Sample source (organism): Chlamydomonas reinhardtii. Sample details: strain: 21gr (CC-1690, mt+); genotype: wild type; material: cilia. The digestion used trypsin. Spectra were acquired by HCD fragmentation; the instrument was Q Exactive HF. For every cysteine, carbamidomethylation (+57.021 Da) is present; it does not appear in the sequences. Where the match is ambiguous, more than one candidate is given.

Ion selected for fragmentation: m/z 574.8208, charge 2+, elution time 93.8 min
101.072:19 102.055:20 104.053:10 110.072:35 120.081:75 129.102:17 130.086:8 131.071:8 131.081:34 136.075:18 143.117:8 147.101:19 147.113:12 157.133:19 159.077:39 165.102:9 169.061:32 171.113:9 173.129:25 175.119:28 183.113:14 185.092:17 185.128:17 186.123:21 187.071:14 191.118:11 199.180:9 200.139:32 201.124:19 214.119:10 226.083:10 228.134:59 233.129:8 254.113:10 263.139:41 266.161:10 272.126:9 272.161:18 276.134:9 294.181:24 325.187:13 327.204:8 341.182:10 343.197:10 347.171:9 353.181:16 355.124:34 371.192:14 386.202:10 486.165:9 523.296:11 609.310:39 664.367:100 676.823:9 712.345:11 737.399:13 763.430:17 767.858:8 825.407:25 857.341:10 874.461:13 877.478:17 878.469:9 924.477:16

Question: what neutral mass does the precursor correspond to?
1147.627 Da, where the mass equals 2 times (m/z − 1.00728).

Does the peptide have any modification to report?
Negative.

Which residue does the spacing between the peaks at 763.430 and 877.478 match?
Between the peaks lies a gap of 114.048, matching asparagine (N), for which the residue mass is 114.043.

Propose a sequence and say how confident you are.
SALNVPSSVFK [confident, 99%]

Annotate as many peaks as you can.
Imm-F 120.081, y1-H2O 129.102, y1-NH3 130.086, a2 131.081, y1 147.113, b2 159.077, internal-PSS-H2O 254.113, internal-PSS 272.126, b3 272.161, y2 294.181, internal-LNV 327.204, internal-VPSS 371.192, b4 386.202, y6 664.367, y7 763.430, y8 877.478

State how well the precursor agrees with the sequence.
The theoretical value, m/z 574.8191, yields a relative error of +2.9 ppm.

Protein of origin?
Arsenate reductase (ACR2.2, A8IUB5), residues 50 to 60.

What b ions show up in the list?
b2, b3 and b4.